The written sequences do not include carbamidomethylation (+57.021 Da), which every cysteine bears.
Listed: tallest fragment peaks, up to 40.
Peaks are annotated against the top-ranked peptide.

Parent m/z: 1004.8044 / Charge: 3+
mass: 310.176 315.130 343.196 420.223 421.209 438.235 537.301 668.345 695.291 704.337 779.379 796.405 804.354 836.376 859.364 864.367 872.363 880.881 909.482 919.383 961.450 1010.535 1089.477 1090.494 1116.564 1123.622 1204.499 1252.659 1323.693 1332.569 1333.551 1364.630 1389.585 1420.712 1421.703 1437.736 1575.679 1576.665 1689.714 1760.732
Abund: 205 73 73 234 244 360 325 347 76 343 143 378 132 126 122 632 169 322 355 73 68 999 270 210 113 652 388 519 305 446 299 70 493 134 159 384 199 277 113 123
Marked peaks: 310.176 -> y2, 315.130 -> internal NAE, 343.196 -> internal TLQ, 420.223 -> y3-H2O, 421.209 -> y3-NH3, 438.235 -> y3, 537.301 -> y4, 668.345 -> y5, 695.291 -> b11²⁺, 704.337 -> b5, 779.379 -> y6-NH3, 796.405 -> y6, 836.376 -> a6, 864.367 -> b6, 872.363 -> b14-NH3²⁺, 880.881 -> b14²⁺, 909.482 -> y7, 1010.535 -> y8, 1089.477 -> b8, 1123.622 -> y9, 1204.499 -> b9, 1252.659 -> y10, 1323.693 -> y11, 1332.569 -> b10, 1389.585 -> b11, 1420.712 -> y12-NH3, 1421.703 -> y12-NH3+i, 1437.736 -> y12, 1575.679 -> b12, 1689.714 -> b13, 1760.732 -> b14
Top hit: [Carbamyl]-EIDFRCPQDQGWNAEITLQMVQYK, near certain
Formula: C131H198N36O42S2; Monoisotopic mass: 3011.3906 Da; Backbone bonds with an ion: 17 of 23; Protein: Pleckstrin homology-like domain family A member 1 (PHLDA1, Q8WV24); Position in protein: 261-284

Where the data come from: Sample organism: Homo sapiens. Conditions of this sample: strain: U2OS; treatment: untreated; time: 0 h; extract: His10-SUMO-2 conjugate purification (denaturing). Protease: trypsin. The method of fragmentation was HCD.